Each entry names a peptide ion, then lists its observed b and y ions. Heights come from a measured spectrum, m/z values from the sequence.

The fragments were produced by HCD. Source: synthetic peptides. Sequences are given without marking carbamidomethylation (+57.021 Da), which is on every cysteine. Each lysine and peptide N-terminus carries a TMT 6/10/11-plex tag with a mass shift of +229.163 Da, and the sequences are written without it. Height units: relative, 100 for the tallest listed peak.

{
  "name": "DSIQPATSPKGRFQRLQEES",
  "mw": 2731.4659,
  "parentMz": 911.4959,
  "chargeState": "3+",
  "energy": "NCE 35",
  "peak_list": {"1194.645": [59, "y19²⁺"], "1151.129": [32, "y18²⁺"], "1094.587": [25, "y17²⁺"], "1036.506": [11, "y8"], "1030.558": [83, "y16²⁺"], "986.554": [8, "b14²⁺"], "942.509": [7, "b7"], "895.989": [10, "y13²⁺"], "889.437": [14, "y7"], "852.473": [18, "y12²⁺"], "848.991": [8, "b12²⁺"], "841.462": [10, "b6"], "770.940": [6, "b11²⁺"], "770.425": [7, "b5"], "742.430": [9, "b10²⁺"], "673.372": [94, "b4"], "545.313": [57, "b3"], "432.229": [67, "b2"], "345.197": [100, "b1"]}
}

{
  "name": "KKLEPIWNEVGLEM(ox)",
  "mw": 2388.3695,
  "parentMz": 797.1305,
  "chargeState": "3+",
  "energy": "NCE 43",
  "peak_list": {"1396.949": [2, "b6"], "1283.865": [2, "b5"], "1186.813": [12, "b4"], "1057.770": [4, "b3"], "991.606": [3, "b11²⁺"], "963.095": [2, "b10²⁺"], "944.686": [6, "b2"], "913.561": [22, "b9²⁺"], "849.039": [46, "b8²⁺"], "792.018": [21, "b7²⁺"], "698.978": [79, "b6²⁺"], "642.436": [58, "b5²⁺"], "593.910": [100, "b4²⁺"], "587.428": [15, "b1"], "529.389": [20, "b3²⁺"], "472.847": [15, "b2²⁺"], "465.201": [2, "y4"], "408.180": [3, "y3"], "295.096": [17, "y2"], "294.218": [1, "b1²⁺"], "166.053": [82, "y1"]}
}

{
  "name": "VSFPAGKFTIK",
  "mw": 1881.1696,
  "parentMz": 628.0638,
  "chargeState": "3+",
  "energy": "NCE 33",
  "peak_list": {"777.476": [63, "y10²⁺"], "753.958": [11, "b10²⁺"], "737.476": [12, "y4"], "733.960": [16, "y9²⁺"], "697.416": [16, "b9²⁺"], "660.426": [100, "y8²⁺"], "646.892": [20, "b8²⁺"], "611.900": [5, "y7²⁺"], "590.407": [15, "y3"], "576.381": [19, "y6²⁺"], "573.358": [31, "b7²⁺"], "563.339": [36, "b3"], "547.871": [8, "y5²⁺"], "489.360": [11, "y2"], "416.271": [24, "b2"], "376.276": [31, "y1"], "329.239": [54, "b1"]}
}

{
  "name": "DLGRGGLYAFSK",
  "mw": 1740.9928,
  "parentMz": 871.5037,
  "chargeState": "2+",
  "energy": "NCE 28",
  "peak_list": {"1397.810": [5, "y11"], "1366.732": [3, "b11"], "1279.700": [2, "b10"], "1132.631": [3, "b9"], "1071.604": [11, "y8"], "1061.594": [2, "b8"], "1014.582": [4, "y7"], "957.561": [2, "y6"], "898.531": [2, "b7"], "844.477": [6, "y5"], "785.447": [4, "b6"], "728.425": [1, "b5"], "699.409": [100, "y11²⁺"], "683.869": [1, "b11²⁺"], "681.413": [9, "y4"], "671.404": [9, "b4"], "642.867": [2, "y10²⁺"], "640.353": [1, "b10²⁺"], "614.356": [1, "y9²⁺"], "610.376": [9, "y3"], "566.819": [1, "b9²⁺"], "515.303": [2, "b3"], "463.308": [13, "y2"], "458.281": [3, "b2"], "376.276": [15, "y1"], "345.197": [12, "b1"]}
}

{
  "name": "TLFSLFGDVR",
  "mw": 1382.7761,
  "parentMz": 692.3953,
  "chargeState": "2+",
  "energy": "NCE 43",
  "peak_list": {"1110.603": [3, "b8"], "1053.573": [1, "y9"], "940.489": [1, "y8"], "793.420": [1, "y7"], "791.486": [5, "b5"], "593.304": [1, "y5"], "591.370": [9, "b3"], "444.302": [13, "b2"], "331.218": [18, "b1"], "274.187": [100, "y2"], "175.119": [30, "y1"]}
}

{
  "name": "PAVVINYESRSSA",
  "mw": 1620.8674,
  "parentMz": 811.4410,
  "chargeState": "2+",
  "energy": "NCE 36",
  "peak_list": {"1295.659": [20, "y12"], "1224.622": [26, "y11"], "1125.553": [40, "y10"], "1115.630": [23, "b8"], "1026.485": [29, "y9"], "986.587": [17, "b7"], "913.401": [23, "y8"], "823.524": [54, "b6"], "799.358": [11, "y7"], "723.401": [11, "b11²⁺"], "709.481": [43, "b5"], "679.885": [40, "b10²⁺"], "636.295": [6, "y6"], "596.397": [89, "b4"], "507.252": [77, "y5"], "497.328": [100, "b3"], "420.220": [9, "y4"], "398.260": [80, "b2"], "327.223": [3, "b1"], "177.087": [6, "y2"]}
}

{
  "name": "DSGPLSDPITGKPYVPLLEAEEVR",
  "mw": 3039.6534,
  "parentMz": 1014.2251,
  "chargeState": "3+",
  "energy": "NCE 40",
  "peak_list": {"1986.095": [5, "b15"], "1930.085": [3, "y15"], "1829.037": [4, "y14"], "1772.016": [1, "y13"], "1414.758": [62, "y12"], "1319.723": [1, "b21²⁺"], "1317.705": [5, "y11"], "1269.652": [3, "b11"], "1212.631": [2, "b10"], "1154.642": [8, "y10"], "1111.583": [6, "b9"], "1098.620": [1, "b17²⁺"], "1070.614": [9, "y17²⁺"], "1055.573": [48, "y9"], "998.499": [4, "b8"], "993.551": [6, "b15²⁺"], "965.546": [5, "y15²⁺"], "944.017": [6, "b14²⁺"], "915.022": [3, "y14²⁺"], "901.446": [100, "b7"], "886.511": [2, "y13²⁺"], "845.436": [6, "y7"], "813.959": [12, "b12²⁺"], "786.419": [14, "b6"], "732.352": [4, "y6"], "699.387": [17, "b5"], "603.310": [25, "y5"], "586.303": [10, "b4"], "532.273": [3, "y4"], "489.251": [38, "b3"], "432.229": [21, "b2"], "403.230": [13, "y3"], "345.197": [38, "b1"], "274.187": [35, "y2"], "175.119": [28, "y1"]}
}

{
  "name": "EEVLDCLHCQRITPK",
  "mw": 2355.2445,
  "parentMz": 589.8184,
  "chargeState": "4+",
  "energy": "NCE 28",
  "peak_list": {"1088.550": [13, "b7"], "975.465": [22, "b6"], "885.471": [13, "y12²⁺"], "828.929": [17, "y11²⁺"], "815.435": [57, "b5"], "771.416": [17, "y10²⁺"], "700.408": [22, "b4"], "691.400": [26, "y9²⁺"], "687.460": [4, "y4"], "634.858": [100, "y8²⁺"], "628.648": [4, "b13³⁺"], "613.308": [9, "b8²⁺"], "587.324": [61, "b3"], "574.376": [13, "y3"], "566.329": [65, "y7²⁺"], "557.271": [4, "b11³⁺"], "514.613": [17, "y10³⁺"], "488.255": [35, "b2"], "486.314": [13, "y6²⁺"], "473.328": [43, "y2"], "461.269": [4, "y9³⁺"], "423.575": [26, "y8³⁺"], "376.276": [17, "y1"], "359.213": [4, "b1"], "237.168": [9, "y2²⁺"]}
}

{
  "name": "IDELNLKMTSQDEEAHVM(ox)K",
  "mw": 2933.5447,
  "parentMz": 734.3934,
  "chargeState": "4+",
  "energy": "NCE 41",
  "peak_list": {"1088.561": [20, "y7"], "1053.045": [43, "b14²⁺"], "988.524": [47, "b13²⁺"], "927.535": [27, "b6"], "924.003": [86, "b12²⁺"], "866.489": [20, "b11²⁺"], "814.451": [43, "b5"], "802.460": [14, "b10²⁺"], "759.438": [24, "y4"], "758.944": [31, "b9²⁺"], "708.420": [45, "b8²⁺"], "700.408": [24, "b4"], "642.900": [96, "b7²⁺"], "622.380": [37, "y3"], "587.324": [51, "b3"], "523.311": [47, "y2"], "458.281": [55, "b2"], "415.741": [10, "y5²⁺"], "380.223": [41, "y4²⁺"], "376.276": [100, "y1"], "343.254": [33, "b1"]}
}

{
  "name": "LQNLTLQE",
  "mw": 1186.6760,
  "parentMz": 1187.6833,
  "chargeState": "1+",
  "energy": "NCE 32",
  "peak_list": {"1040.630": [41, "b7"], "912.572": [63, "b6"], "799.488": [100, "b5"], "698.440": [91, "b4"], "585.356": [89, "b3"], "471.313": [54, "b2"], "343.254": [50, "b1"], "276.119": [4, "y2"]}
}

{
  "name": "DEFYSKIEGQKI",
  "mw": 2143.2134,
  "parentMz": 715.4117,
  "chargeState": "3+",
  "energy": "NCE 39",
  "peak_list": {"916.567": [30, "y6"], "900.519": [19, "y11²⁺"], "871.404": [25, "b5"], "835.998": [18, "y10²⁺"], "828.438": [24, "b10²⁺"], "803.482": [61, "y5"], "784.371": [38, "b4"], "764.408": [14, "b9²⁺"], "762.464": [18, "y9²⁺"], "735.898": [33, "b8²⁺"], "680.932": [19, "y8²⁺"], "674.440": [75, "y4"], "671.376": [19, "b7²⁺"], "637.416": [5, "y7²⁺"], "621.308": [57, "b3"], "617.418": [14, "y3"], "614.834": [56, "b6²⁺"], "489.360": [45, "y2"], "474.240": [90, "b2"], "345.197": [100, "b1"]}
}

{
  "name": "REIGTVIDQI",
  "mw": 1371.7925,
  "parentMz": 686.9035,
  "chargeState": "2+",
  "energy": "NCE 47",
  "peak_list": {"1113.646": [25, "b8"], "998.620": [6, "b7"], "885.536": [40, "b6"], "786.467": [76, "b5"], "685.419": [23, "b4"], "628.398": [9, "b3"], "557.327": [52, "b8²⁺"], "515.314": [24, "b2"], "499.813": [12, "b7²⁺"], "443.271": [54, "b6²⁺"], "393.737": [100, "b5²⁺"], "386.271": [46, "b1"], "260.160": [3, "y2"], "132.102": [24, "y1"]}
}

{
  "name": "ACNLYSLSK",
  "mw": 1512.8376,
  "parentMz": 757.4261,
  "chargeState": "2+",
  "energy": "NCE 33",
  "peak_list": {"1213.645": [10, "y8"], "1138.576": [8, "b8"], "1053.614": [11, "y7"], "1051.544": [12, "b7"], "939.571": [7, "y6"], "938.460": [22, "b6"], "851.428": [31, "b5"], "826.487": [43, "y5"], "688.365": [58, "b4"], "663.424": [65, "y4"], "576.392": [33, "y3"], "575.281": [60, "b3"], "463.308": [96, "y2"], "461.238": [45, "b2"], "376.276": [82, "y1"], "301.207": [100, "b1"]}
}